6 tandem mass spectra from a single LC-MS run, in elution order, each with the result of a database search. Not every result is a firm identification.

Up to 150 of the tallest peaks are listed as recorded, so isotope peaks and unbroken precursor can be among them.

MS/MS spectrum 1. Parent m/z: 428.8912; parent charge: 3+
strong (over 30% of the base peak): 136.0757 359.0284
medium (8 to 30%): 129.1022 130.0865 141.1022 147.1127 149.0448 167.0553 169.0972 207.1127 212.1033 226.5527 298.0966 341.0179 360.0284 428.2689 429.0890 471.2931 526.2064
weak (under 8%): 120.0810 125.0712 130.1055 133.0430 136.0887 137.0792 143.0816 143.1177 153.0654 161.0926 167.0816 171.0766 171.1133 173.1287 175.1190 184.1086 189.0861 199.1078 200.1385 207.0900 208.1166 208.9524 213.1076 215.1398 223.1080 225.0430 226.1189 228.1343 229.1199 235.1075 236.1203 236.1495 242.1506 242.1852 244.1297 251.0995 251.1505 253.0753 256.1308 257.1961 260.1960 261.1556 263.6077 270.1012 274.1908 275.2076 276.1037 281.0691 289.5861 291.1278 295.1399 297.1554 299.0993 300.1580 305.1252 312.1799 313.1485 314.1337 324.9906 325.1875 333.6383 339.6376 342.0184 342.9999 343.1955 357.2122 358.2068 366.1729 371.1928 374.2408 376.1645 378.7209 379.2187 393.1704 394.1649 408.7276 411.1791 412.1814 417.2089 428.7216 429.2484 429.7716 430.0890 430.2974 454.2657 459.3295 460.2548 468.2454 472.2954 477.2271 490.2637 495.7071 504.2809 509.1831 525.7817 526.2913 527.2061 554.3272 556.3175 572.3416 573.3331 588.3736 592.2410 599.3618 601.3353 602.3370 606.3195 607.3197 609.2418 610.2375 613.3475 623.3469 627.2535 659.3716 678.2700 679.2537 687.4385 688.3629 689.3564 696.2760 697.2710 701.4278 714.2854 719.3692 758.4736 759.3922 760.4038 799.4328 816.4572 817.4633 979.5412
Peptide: AYAYDKLQANK
Certainty: 0.90
Mods: none; Elemental formula: C58H89N15O18; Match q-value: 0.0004
Ions assigned:
| m/z | ion |
|---|---|
| 136.0757 | Imm-Y |
| 207.1127 | a2 |
| 129.1022 | y1-H2O |
| 147.1127 | y1 |
| 130.0865 | y1-NH3 |
| 235.1075 | b2 |
| 573.3331 | y5 |
| 816.4572 | y7 |
| 490.2637 | y8++ |
| 137.0792 | Imm-Y isotope |
| 208.1166 | a2 isotope |
| 701.4278 | y6 |
| 525.7817 | y9++ |
| 817.4633 | y7 isotope |
| 261.1556 | y2 |
| 408.7276 | y7++ |
| 244.1297 | y2-NH3 |
| 130.1055 | y1-H2O isotope |
| 799.4328 | y7-NH3 |
| 460.2548 | y4 |

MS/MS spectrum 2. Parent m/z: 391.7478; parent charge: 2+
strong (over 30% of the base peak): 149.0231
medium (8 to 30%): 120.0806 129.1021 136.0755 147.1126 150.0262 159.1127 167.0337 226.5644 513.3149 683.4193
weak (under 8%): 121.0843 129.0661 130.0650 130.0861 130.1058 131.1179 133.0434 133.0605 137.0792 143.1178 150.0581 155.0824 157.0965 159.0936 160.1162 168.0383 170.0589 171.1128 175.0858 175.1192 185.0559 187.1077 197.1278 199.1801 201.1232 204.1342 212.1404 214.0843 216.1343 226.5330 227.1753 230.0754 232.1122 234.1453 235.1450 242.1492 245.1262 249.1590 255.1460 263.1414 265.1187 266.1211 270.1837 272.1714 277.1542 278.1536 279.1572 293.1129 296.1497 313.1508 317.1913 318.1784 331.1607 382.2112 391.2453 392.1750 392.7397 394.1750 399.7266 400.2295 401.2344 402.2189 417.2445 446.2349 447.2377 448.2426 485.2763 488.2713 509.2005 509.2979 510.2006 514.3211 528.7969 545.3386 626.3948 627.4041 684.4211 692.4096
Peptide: VGLIQPR
Certainty: 0.99
Mods: none; Elemental formula: C35H63N11O9; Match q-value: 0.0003
Ions assigned:
| m/z | ion |
|---|---|
| 129.1021 | a2 |
| 683.4193 | y6 |
| 513.3149 | y4 |
| 175.1192 | y1 |
| 684.4211 | y6 isotope |
| 400.2295 | y3 |
| 272.1714 | y2 |
| 514.3211 | y4 isotope |
| 626.3948 | y5 |
| 255.1460 | y2-NH3 |
| 157.0965 | b2 |
| 130.1058 | a2 isotope |
| 270.1837 | b3 |
| 401.2344 | y3 isotope |
| 627.4041 | y5 isotope |

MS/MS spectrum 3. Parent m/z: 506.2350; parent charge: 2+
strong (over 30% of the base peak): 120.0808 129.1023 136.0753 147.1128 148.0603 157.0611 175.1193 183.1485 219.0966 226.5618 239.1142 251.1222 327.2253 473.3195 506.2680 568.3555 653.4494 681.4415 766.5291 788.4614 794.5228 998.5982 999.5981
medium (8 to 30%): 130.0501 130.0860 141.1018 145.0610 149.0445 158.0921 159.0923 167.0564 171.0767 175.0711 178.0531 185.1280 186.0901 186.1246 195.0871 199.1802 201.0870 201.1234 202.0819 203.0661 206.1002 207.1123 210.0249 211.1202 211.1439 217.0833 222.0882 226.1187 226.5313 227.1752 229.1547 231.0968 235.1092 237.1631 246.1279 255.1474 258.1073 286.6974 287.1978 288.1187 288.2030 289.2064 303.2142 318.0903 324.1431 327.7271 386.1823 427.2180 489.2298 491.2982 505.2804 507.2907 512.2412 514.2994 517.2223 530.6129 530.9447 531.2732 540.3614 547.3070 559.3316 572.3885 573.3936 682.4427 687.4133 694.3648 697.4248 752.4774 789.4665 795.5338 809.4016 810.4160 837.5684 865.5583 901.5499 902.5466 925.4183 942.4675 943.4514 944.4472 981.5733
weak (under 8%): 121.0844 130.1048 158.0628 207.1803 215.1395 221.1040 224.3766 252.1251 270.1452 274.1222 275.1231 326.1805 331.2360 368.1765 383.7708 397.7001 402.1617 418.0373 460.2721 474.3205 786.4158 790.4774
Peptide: SDDFSEALK
Certainty: 0.90
Mods: none; Elemental formula: C43H66N10O18; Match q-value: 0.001
Ions assigned:
| m/z | ion |
|---|---|
| 120.0808 | Imm-F |
| 129.1023 | y1-H2O |
| 147.1128 | y1 |
| 175.0711 | a2 |
| 547.3070 | y5 |
| 694.3648 | y6 |
| 809.4016 | y7 |
| 203.0661 | b2 |
| 318.0903 | b3 |
| 130.0860 | y1-NH3 |
| 460.2721 | y4 |
| 331.2360 | y3 |
| 130.1048 | y1-H2O isotope |
| 121.0844 | Imm-F isotope |

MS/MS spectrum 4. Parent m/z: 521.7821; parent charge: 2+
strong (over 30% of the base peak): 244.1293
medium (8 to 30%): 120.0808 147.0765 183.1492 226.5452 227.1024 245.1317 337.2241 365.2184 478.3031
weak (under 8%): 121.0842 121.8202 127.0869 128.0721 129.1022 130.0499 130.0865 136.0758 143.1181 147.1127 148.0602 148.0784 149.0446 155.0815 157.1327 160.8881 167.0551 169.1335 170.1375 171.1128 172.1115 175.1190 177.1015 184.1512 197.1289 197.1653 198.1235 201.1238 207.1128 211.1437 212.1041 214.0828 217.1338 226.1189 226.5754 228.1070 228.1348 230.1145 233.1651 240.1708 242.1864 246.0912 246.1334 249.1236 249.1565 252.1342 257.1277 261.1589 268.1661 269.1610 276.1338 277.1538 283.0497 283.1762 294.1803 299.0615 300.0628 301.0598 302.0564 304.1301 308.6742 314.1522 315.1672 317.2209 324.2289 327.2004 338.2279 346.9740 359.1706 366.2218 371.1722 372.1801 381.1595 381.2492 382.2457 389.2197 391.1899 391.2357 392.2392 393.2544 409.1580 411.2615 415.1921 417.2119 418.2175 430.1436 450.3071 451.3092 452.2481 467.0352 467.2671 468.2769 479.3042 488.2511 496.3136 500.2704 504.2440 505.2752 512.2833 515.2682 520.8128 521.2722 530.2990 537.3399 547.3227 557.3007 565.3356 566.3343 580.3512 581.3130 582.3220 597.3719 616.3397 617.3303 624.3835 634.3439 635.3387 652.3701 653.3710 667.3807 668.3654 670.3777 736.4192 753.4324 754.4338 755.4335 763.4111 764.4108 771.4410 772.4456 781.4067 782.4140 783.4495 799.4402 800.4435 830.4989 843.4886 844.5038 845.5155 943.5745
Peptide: VSGAYSAIFK
Certainty: 0.35
Other candidates: other [0.65]
Ions assigned:
| m/z | ion |
|---|---|
| 244.1293 | b3 |
| 120.0808 | Imm-F |
| 245.1317 | b3 isotope |
| 478.3031 | y4 |
| 129.1022 | y1-H2O |
| 136.0758 | Imm-Y |
| 565.3356 | y5 |
| 147.1127 | y1 |
| 226.1189 | b3-H2O |
| 547.3227 | y5-H2O |
| 121.0842 | Imm-F isotope |
| 479.3042 | y4 isotope |
| 799.4402 | y7 |
| 130.0865 | y1-NH3 |
| 246.1334 | b3 2nd isotope |
| 566.3343 | y5 isotope |
| 800.4435 | y7 isotope |
| 315.1672 | b4 |
| 294.1803 | y2 |
| 277.1538 | y2-NH3 |

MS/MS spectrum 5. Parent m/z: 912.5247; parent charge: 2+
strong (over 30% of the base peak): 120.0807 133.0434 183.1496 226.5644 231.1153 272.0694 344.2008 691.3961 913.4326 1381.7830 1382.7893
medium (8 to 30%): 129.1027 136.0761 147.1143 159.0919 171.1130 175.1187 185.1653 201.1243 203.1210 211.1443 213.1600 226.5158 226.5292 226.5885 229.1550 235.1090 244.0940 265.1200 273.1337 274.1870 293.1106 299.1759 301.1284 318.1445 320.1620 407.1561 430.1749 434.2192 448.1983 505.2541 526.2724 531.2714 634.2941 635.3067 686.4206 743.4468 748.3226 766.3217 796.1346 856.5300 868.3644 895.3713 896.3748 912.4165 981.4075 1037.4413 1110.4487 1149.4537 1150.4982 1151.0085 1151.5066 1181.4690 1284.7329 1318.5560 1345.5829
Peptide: VMIVPGSANVIGGQGAILK
Certainty: 0.90
Mods: none; Elemental formula: C81H142N22O23S; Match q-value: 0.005
Ions assigned:
| m/z | ion |
|---|---|
| 231.1153 | b2 |
| 1381.7830 | y15 |
| 344.2008 | b3 |
| 691.3961 | y15++ |
| 1382.7893 | y15 isotope |
| 743.4468 | y8 |
| 856.5300 | y9 |
| 1284.7329 | y14 |
| 203.1210 | a2 |
| 129.1027 | y1-H2O |
| 686.4206 | y7 |
| 147.1143 | y1 |

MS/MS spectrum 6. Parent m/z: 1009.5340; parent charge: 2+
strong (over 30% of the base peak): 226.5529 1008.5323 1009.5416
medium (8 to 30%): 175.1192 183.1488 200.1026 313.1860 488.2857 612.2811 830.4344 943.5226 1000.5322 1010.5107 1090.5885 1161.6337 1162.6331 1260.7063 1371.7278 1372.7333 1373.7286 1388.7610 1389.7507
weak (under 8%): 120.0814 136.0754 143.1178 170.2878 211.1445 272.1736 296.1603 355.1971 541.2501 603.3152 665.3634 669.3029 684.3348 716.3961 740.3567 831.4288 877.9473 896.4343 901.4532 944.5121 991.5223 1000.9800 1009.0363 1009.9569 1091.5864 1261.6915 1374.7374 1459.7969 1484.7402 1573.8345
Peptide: QALMNAGAVAFLNLDNNIK via the M+1 peak
Certainty: 0.99
Mods: none; Elemental formula: C88H145N25O27S; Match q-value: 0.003
Ions assigned:
| m/z | ion |
|---|---|
| 1009.5416 | precursor++ isotope |
| 313.1860 | b3 |
| 1372.7333 | y13-NH3 isotope |
| 1161.6337 | y10 |
| 1373.7286 | y13-NH3 2nd isotope |
| 1388.7610 | y13 |
| 200.1026 | b2 |
| 612.2811 | b6-NH3 |
| 1090.5885 | y9 |
| 943.5226 | y8 |
| 830.4344 | y7 |
| 1371.7278 | y13-NH3 |
| 1260.7063 | y11 |
| 488.2857 | y4 |
| 1000.5322 | precursor-NH3++ |
| 1162.6331 | y10 isotope |
| 1091.5864 | y9 isotope |
| 603.3152 | y5 |
| 669.3029 | b7-NH3 |
| 1459.7969 | y14 |
| 1374.7374 | y13-NH3 3rd isotope |
| 1573.8345 | y15 |
| 1009.0363 | precursor++ |
| 120.0814 | Imm-F |
| 740.3567 | b8-NH3 |
| 716.3961 | y6 |
| 541.2501 | b5-NH3 |
| 296.1603 | b3-NH3 |

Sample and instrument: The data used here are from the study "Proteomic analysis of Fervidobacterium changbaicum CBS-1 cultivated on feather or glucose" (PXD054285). Organism(s): Fervidobacterium changbaicum. The protease here was trypsin. Acquired on Orbitrap Exploris 480.